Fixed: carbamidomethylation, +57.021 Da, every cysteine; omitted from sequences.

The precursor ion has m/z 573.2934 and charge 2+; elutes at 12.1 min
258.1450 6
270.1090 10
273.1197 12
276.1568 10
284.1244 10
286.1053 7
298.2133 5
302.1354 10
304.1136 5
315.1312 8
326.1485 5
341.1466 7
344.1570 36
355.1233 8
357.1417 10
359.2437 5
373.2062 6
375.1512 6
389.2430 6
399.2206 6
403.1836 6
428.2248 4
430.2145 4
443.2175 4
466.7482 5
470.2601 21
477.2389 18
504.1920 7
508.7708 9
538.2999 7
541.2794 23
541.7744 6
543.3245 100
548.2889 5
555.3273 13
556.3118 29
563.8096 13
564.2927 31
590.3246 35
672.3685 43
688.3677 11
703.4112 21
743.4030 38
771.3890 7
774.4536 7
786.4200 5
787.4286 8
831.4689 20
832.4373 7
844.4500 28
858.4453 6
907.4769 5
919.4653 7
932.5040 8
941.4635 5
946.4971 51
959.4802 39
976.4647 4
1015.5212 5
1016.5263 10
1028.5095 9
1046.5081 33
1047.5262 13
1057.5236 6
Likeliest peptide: VSDTAEPSALR
Confidence: almost certain
Intensity explained: 41%
Bonds covered: 7 of 10
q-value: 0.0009
Order taken from the database: P7-S8, A9-R11
Assigned peaks:
258.1450 6 ?
270.1090 10 ?
273.1197 12 ?
276.1568 10 ?
284.1244 10 b3-H2O
286.1053 7 int. SDT-H2O
298.2133 5 ?
302.1354 10 b3
304.1136 5 int. SDT
315.1312 8 ?
326.1485 5 ?
341.1466 7 ?
344.1570 36 ?
355.1233 8 ?
357.1417 10 ?
359.2437 5 y3
373.2062 6 ?
375.1512 6 int. SDTA
389.2430 6 ?
399.2206 6 ?
403.1836 6 b4
428.2248 4 ?
430.2145 4 ?
443.2175 4 ?
466.7482 5 ?
470.2601 21 ?
477.2389 18 ?
504.1920 7 ?
508.7708 9 ?
538.2999 7 ?
541.2794 23 ?
541.7744 6 ?
543.3245 100 y5
548.2889 5 ?
555.3273 13 ?
556.3118 29 ?
563.8096 13 ?
564.2927 31 precursor-H2O^2+
590.3246 35 ?
672.3685 43 y6
688.3677 11 ?
703.4112 21 ?
743.4030 38 y7
771.3890 7 ?
774.4536 7 ?
786.4200 5 ?
787.4286 8 ?
831.4689 20 ?
832.4373 7 ?
844.4500 28 y8
858.4453 6 ?
907.4769 5 ?
919.4653 7 ?
932.5040 8 ?
941.4635 5 y9-H2O
946.4971 51 ?
959.4802 39 y9
976.4647 4 ?
1015.5212 5 ?
1016.5263 10 ?
1028.5095 9 y10-H2O
1046.5081 33 y10
1047.5262 13 ?
1057.5236 6 ?

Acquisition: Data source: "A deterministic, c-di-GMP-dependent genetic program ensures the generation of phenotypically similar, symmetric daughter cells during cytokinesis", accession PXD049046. The sample was taken from Myxococcus xanthus. Recorded for this sample: material: cells; treatment: biotin 100 µM and cephalexin 35 µg/ml; time: 4 h; medium: 1% CTT liquid medium; extract: streptavidin enrichment of biotinylated proteins, on-bead tryptic digest. Enzyme used for proteolysis: trypsin. Instrument used: Orbitrap Exploris 480. Fragmentation used: HCD.